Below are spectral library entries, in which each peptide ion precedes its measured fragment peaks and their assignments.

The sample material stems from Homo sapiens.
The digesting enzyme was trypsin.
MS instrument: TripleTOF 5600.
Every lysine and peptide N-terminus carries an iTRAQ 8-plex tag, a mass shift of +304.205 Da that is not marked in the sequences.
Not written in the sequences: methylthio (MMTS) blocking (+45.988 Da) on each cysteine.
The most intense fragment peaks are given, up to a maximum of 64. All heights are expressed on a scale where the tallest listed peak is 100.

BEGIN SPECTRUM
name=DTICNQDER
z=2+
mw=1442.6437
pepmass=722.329
141.103, int 6
143.106, int 9
145.105, int 13
147.109, int 7
157.107, int 5 = y1-H2O
158.086, int 7
162.096, int 4
175.119, int 38 = y1
201.182, int 37
203.184, int 9
205.189, int 4
219.197, int 14
221.202, int 4
304.162, int 100 = y2
305.202, int 4
388.201, int 4
402.168, int 5 = y3-NH3
416.187, int 5
419.228, int 4
420.234, int 50 = b1
438.233, int 3
451.310, int 6
477.259, int 5
503.307, int 3
521.296, int 5 = b2
547.251, int 3 = y4
590.331, int 4
606.359, int 3
616.351, int 4 = b3-H2O
634.364, int 6 = b3
644.255, int 3 = y5-NH3
690.434, int 5
713.326, int 8 = parent-H2O++
783.387, int 4
810.283, int 8 = y6
923.378, int 7 = y7
924.345, int 2
1024.431, int 31 = y8
1025.414, int 10
1025.494, int 8
1025.651, int 2
1123.470, int 3 = b7-NH3
1139.449, int 49
1139.641, int 2
1140.537, int 10
1141.487, int 8
1225.416, int 6
1225.508, int 2
1226.465, int 2
1295.551, int 6
1297.558, int 7
1299.544, int 10
1301.546, int 9
1302.599, int 5
1303.537, int 2
1483.712, int 1
1514.700, int 1
END SPECTRUM
Match confidence: 99%